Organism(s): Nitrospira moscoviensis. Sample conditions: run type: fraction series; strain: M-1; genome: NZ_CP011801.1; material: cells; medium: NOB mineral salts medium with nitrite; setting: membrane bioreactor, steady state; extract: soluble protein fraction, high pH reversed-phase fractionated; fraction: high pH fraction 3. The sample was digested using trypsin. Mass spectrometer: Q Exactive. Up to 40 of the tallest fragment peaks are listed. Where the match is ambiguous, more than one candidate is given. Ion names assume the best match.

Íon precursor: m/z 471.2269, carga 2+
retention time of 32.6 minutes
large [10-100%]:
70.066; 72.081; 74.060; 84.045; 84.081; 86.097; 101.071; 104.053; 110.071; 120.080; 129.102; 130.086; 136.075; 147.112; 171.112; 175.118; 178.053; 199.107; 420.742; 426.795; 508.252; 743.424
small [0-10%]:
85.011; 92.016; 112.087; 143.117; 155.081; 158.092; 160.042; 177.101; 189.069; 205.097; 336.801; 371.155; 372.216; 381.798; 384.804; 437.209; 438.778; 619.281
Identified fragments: {"y1": 175.118, "y3": 437.209, "y4": 508.252, "b2": 205.097, "y1-NH3": 158.092, "y5-NH3": 619.281, "a2": 177.101, "imm(T)": 74.060, "imm(Q-NH3)": 84.045, "imm(Q)": 101.071, "imm(R-NH3)": 112.087, "imm(F)": 120.080}
Assignment: FGTQAFDR, 99%
Mods: none; Molecular formula: C42H60N12O13; Calculated mass: 940.4403 Da; Error: -1.1 ppm; Explained intensity: 26%; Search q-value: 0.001; Protein: Coproporphyrinogen III oxidase (hemY, A0A0K2G9A8); Location: 161-168; Taxon: Nitrospira moscoviensis; Precursor neutral mass: 940.439 Da; Stretches of unproven order: F1-G2, T3-Q4, F6-D7